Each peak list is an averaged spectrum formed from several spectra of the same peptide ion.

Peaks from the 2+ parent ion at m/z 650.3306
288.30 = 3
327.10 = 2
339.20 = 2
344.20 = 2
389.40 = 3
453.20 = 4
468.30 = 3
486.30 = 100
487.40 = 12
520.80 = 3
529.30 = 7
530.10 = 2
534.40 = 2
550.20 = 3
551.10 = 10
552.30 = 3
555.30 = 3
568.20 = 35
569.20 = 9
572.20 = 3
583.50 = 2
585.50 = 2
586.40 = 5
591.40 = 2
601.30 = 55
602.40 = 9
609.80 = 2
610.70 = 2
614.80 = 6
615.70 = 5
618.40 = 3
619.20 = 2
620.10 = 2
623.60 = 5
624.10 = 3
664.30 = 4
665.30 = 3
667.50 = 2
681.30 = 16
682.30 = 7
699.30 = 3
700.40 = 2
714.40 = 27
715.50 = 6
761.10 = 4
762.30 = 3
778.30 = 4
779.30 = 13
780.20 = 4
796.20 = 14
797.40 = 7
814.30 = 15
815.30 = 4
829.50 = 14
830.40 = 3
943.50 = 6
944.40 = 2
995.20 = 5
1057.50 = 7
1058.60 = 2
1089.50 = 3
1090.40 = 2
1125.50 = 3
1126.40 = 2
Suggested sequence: ELNNDLDPTLR
Estimated confidence: 0.99
Modified residues: none; Chemical formula: C54H90N16O21; Bonds covered: 8 of 10; Protein match: 26S proteasome regulatory subunit rpn2 (rpn2, O74762)
Peak annotations:
486.30 → y4
601.30 → y5
568.20 → b5-H2O
714.40 → y6
681.30 → b6-H2O
814.30 → b7
796.20 → b7-H2O
829.50 → y7
487.40 → y4 isotope
602.40 → y5 isotope
1057.50 → y9
529.30 → y9++
715.50 → y6 isotope
943.50 → y8
453.20 → b4-H2O
815.30 → b7 isotope
699.30 → b6
468.30 → y4-H2O
1125.50 → b10
830.40 → y7 isotope
288.30 → y2
944.40 → y8 isotope
339.20 → b3-H2O
1058.60 → y9 isotope
700.40 → b6 isotope
1126.40 → b10 isotope

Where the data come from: The material is from Schizosaccharomyces pombe. Fragmentation was done with CID. The fragment scans are low resolution (about ±0.5 m/z).